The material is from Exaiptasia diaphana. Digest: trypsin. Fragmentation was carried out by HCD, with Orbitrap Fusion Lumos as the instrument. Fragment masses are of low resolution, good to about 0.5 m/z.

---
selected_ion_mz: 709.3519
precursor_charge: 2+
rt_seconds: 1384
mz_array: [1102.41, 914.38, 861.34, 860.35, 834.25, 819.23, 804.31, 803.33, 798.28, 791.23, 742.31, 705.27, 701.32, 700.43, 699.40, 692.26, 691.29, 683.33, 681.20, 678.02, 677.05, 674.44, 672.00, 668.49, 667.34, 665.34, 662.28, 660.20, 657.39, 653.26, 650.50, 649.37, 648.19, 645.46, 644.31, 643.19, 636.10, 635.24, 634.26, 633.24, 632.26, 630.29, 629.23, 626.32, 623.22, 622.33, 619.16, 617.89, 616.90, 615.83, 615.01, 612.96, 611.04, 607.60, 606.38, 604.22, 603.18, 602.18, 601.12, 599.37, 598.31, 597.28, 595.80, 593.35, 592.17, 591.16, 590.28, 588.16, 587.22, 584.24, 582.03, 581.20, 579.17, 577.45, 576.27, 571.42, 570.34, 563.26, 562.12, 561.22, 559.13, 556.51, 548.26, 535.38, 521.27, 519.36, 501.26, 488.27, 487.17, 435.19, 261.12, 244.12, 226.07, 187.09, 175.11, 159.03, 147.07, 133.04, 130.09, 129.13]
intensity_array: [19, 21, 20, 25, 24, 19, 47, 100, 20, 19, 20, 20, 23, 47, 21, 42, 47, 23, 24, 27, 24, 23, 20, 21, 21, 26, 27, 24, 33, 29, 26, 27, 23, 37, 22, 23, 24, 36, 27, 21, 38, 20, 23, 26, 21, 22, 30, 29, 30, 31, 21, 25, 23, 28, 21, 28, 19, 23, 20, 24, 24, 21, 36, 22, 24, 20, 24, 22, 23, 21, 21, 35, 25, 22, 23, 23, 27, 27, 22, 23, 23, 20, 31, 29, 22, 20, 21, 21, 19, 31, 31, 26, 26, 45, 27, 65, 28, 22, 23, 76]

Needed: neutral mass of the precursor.
M = (m/z − 1.00728) × 2 = 1416.689 Da.

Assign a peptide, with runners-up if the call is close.
SVEGNQPASISNSK, 99%

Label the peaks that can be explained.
{"129.13": "y1-H2O", "147.07": "y1", "159.03": "a2", "187.09": "b2", "435.19": "y4", "487.17": "b5", "548.26": "y5", "587.22": "a6", "597.28": "b6-H2O", "598.31": "b6-NH3", "635.24": "y6", "700.43": "precursor-H2O++", "803.33": "y8", "804.31": "y8 M+1", "914.38": "y9-NH3", "1102.41": "y11"}

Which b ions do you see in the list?
b2 and b5.

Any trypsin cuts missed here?
None present.